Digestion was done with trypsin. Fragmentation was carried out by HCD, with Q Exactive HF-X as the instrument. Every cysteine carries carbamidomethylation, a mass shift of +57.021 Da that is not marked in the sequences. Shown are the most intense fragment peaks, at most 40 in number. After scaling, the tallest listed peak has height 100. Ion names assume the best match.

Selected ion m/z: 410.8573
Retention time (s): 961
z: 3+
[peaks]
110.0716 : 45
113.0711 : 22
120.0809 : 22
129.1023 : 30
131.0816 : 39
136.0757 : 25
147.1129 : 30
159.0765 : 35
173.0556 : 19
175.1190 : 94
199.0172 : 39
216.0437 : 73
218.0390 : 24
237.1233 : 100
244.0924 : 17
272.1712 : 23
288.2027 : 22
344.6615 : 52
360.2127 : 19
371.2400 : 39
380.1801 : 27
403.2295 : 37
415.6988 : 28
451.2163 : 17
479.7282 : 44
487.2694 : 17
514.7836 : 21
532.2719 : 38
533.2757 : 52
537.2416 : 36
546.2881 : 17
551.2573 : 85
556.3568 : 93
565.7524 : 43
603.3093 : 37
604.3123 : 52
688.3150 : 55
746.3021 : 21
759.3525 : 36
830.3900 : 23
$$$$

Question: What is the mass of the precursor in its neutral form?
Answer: 1229.550 Da, i.e. (m/z − 1.00728) × 3.

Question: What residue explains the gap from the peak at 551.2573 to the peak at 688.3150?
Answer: The spacing comes out at 137.0577. That corresponds to histidine (H), residue mass 137.0589.

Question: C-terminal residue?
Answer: Arginine, symbol R.

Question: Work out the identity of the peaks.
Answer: {"110.0716": "imm H", "120.0809": "imm F", "131.0816": "a2", "159.0765": "b2", "175.1190": "y1", "344.6615": "y6^2+", "380.1801": "y7^2+", "415.6988": "y8^2+", "451.2163": "y9^2+", "479.7282": "y10^2+", "551.2573": "y5", "688.3150": "y6", "759.3525": "y7", "830.3900": "y8"}

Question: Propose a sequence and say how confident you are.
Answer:
  TGNGAAAHGGFDR (near certain)

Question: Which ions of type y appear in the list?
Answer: y1, y5, y6, y7, y8, y9 and y10.